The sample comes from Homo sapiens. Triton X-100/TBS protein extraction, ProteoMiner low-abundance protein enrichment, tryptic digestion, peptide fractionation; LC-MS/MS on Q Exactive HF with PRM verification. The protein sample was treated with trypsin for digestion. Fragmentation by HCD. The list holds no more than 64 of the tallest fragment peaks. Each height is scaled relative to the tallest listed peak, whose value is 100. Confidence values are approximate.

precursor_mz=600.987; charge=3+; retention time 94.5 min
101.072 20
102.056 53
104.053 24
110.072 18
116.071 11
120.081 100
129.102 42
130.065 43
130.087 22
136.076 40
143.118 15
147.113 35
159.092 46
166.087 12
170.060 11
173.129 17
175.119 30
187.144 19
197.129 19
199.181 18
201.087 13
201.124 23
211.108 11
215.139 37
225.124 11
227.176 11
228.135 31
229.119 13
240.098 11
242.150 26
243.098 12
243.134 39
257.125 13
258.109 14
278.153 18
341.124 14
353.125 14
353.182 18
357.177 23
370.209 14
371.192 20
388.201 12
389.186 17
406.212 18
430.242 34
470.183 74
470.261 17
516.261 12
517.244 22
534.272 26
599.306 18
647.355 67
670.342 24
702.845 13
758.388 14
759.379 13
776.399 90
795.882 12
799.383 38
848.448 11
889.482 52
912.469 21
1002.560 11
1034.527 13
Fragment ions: y1 +K = 147.11, y2 +M = 278.15, y3 +Q = 406.21, y4 +Q = 534.27, y5 +L = 647.36, y6 +E = 776.40, y7 +L = 889.48, y8 +L = 1002.56, b2 +VQ = 228.14, b3 +E = 357.18, b4 +L = 470.26, b5 +E = 599.31, b6 +A = 670.34, b7 +E = 799.38, b8 +L = 912.47, y1-H2O = 129.10, y1-NH3 = 130.09, y3-H2O = 388.20, y3-NH3 = 389.19, y4-H2O = 516.26, y4-NH3 = 517.24, y6-H2O = 758.39, y6-NH3 = 759.38, b2-NH3 = 211.11, internal-QEL-H2O = 353.18, internal-LQQ = 370.21, internal-QEL = 371.19, imm. Q = 101.07, imm. E = 102.06, imm. M = 104.05
Best match: VQELEAELLELQQMK
Confidence: 99%
Molecular formula: C78H133N19O27S; Backbone bonds with an ion: 13 of 14; Protein match: Cerebellar degeneration-related protein 2-like (CDR2L, Q86X02); Protein positions: 244-258; Order not fixed by the main ion series: V1-Q2